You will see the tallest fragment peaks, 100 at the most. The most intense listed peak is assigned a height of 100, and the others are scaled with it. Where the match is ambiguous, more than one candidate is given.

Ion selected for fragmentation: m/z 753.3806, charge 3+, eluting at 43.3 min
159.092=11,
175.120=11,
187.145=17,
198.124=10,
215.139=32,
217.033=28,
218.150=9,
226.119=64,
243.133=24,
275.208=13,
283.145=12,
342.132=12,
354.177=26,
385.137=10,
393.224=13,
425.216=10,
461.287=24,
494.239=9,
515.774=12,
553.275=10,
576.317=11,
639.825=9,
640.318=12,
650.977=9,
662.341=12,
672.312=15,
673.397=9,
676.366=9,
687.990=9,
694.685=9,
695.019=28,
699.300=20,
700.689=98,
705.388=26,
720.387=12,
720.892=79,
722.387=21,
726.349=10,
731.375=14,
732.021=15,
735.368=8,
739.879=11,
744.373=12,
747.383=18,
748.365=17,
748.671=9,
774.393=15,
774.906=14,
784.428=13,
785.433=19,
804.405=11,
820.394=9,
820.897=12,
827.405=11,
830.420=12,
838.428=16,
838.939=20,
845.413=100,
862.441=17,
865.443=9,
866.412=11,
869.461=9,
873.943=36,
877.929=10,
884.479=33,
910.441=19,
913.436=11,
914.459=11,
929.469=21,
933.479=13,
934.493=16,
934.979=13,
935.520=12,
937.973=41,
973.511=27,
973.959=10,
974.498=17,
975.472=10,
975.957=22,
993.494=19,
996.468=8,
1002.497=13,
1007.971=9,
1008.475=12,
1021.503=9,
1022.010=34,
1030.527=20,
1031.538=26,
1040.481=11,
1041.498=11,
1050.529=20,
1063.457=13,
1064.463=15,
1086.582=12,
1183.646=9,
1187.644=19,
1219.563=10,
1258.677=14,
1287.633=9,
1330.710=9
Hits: {"GTPQQAQSMAATIKPGDDWKK": "99%"}
Modifications: none | Formula: C97H156N28O32S | Theoretical neutral mass: 2257.1161 Da | Precursor error: +1.7 ppm | Protein match: Probable ATP-dependent RNA helicase DDX6 (Ddx6, P54823) | Protein positions: 54-74 | Taxon: Mus musculus | Measured neutral mass: 2257.120 Da | Stretches of unproven order: G1-T2, P3-Q4, S8-A10, G16-D17
Fragment assignments: 275.208 -> y_2 | 461.287 -> y_3 | 576.317 -> y_4 | 748.365 -> y_6 | 845.413 -> y_7 | 973.511 -> y_8 | 1086.582 -> y_9 | 1187.644 -> y_10 | 1258.677 -> y_11 | 774.393 -> y_14^2+ | 838.428 -> y_15^2+ | 873.943 -> y_16^2+ | 937.973 -> y_17^2+ | 1050.529 -> y_19^2+ | 700.689 -> y_19^3+ | 827.405 -> y_7-18 | 929.469 -> y_17-17^2+ | 993.494 -> y_18-17^2+ | 494.239 -> b_5-18 | 747.383 -> precursor-18^3+ | 354.177 -> internal PQQ | 385.137 -> internal PGDD | 425.216 -> internal PQQA | 553.275 -> internal PQQAQ | 159.092 -> immonium W

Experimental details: organism=Mus musculus. Sample conditions: strain: NRAS-mutated mouse melanoma cells; material: cultured melanoma cells; medium: HAM F-12 with 10% fetal bovine serum; extract: anti-ARAF immunoprecipitation, on-bead tryptic digest. Enzyme: trypsin. Tandem mass spectra were obtained on Q Exactive HF-X by means of HCD fragmentation.